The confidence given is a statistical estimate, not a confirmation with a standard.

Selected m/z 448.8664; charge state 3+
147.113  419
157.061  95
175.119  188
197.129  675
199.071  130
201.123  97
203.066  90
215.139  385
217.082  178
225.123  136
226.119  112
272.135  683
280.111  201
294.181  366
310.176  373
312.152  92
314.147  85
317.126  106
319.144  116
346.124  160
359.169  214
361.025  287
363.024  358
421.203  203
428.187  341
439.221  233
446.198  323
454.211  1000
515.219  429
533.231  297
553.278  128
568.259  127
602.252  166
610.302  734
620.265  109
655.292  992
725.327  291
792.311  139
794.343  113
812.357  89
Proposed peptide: RN(+0.98)SSSSDGVC(+57.02)FK
Match confidence: 0.99
Not ruled out: -
Precursor mass error: -0.2 ppm
Matched intensity: 54%
Cleavages seen: 10 of 11
Protein's organism: Caenorhabditis elegans
Measured neutral mass: 1343.577 Da
Order not shown by the fragments: R1-N2
What each peak is: y1 (147.113), internal N(+0.98)S (203.066), b2 (272.135), y2 (294.181), internal GVC(+57.02) (317.126), b3 (359.169), b4-H2O (428.187), b4 (446.198), y3 (454.211), b5-H2O (515.219), b5 (533.231), y4 (553.278), b6-H2O (602.252), y5 (610.302), b6 (620.265), y6 (725.327), b8 (792.311), y7-H2O (794.343), y7 (812.357)

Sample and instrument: Sample organism: Caenorhabditis elegans. The sample: material: whole worm lysate, RNA bait pulldown; time: gravid adult; medium: NGM plates with E. coli HB101. The protease used was trypsin. Run on Q Exactive. Fragment peaks have been charge-reduced to 1+ wherever their charge could be determined.